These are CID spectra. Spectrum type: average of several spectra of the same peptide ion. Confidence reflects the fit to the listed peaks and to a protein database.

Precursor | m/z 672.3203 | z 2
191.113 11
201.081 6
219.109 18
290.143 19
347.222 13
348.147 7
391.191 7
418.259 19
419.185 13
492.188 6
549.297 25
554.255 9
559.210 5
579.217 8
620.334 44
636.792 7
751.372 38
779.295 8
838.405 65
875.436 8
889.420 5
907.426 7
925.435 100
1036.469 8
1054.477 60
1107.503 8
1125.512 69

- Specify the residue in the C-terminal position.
  K (lysine).

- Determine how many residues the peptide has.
  It contains 13 residues.

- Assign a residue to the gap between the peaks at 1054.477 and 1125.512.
  The gap is 71.035, which matches alanine (A), residue mass 71.037.

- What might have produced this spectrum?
  AFAESSMAMALSK
Match confidence: confident, 99%
Next best: none

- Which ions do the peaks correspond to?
  347.22  y3
418.26  y4
549.30  y5
620.33  y6
751.37  y7
838.41  y8
925.44  y9
1054.48  y10
1125.51  y11
636.79  y12++
219.11  b2
290.14  b3
419.19  b4
907.43  y9-H2O
1036.47  y10-H2O
1107.50  y11-H2O
554.26  y11-H2O++
191.11  a2
391.19  a4
201.08  int. AE
348.15  int. FAE

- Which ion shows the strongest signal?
  The peak at m/z 925.435 is assigned to y9, which represents the last 9 residues (SSMAMALSK), charge 1+.

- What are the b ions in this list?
  b2, b3 and b4.